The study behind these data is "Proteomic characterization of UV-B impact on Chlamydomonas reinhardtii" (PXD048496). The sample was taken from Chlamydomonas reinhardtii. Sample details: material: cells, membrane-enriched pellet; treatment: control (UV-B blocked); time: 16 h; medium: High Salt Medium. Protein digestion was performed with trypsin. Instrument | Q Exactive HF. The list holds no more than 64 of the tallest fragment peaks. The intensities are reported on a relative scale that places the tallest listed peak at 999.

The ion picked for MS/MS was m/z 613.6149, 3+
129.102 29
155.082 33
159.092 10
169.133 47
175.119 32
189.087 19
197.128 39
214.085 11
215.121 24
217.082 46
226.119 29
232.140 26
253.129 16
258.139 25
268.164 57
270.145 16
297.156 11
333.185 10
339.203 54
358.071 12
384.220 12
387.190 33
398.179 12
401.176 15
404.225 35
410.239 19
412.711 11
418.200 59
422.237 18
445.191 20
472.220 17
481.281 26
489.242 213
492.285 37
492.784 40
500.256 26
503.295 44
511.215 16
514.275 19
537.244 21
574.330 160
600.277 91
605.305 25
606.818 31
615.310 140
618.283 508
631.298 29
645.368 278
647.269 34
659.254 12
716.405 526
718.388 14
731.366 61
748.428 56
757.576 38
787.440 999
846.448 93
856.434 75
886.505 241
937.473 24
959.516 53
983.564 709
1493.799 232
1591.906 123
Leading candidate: TDVEKFC(cam)NNIEAGEGR (0.99)
Chemical formula: C75H119N23O29S | Monoisotopic mass: 1837.8265 Da | Precursor mass error: -2.0 ppm | Intensity explained: 19% | Bonds covered: 8 of 15 | From protein: Golgi apparatus protein 1 (CHLRE_12g512000v5, A0A2K3D2H8) | Residues: 755-770 | Observed mass: 1837.823 Da | Order taken from the database: T1-D2, V3-E4, K5-N9, G13-E14
Annotation: 175.119 = y1 | 189.087 = a2 | 217.082 = b2 | 232.140 = y2 | 401.176 = y4-17 | 418.200 = y4 | 445.191 = b4 | 472.220 = y5-17 | 489.242 = y5 | 600.277 = y6-18 | 618.283 = y6 | 731.366 = y7
Likely interfering peptide: ATAPVAAAAVAASR (2+, m/z 613.85): 333.185 = y3 | 404.225 = y4 | 503.295 = y5 | 574.330 = y6 | 645.368 = y7 | 716.405 = y8 | 787.440 = y9 | 886.505 = y10 | 983.564 = y11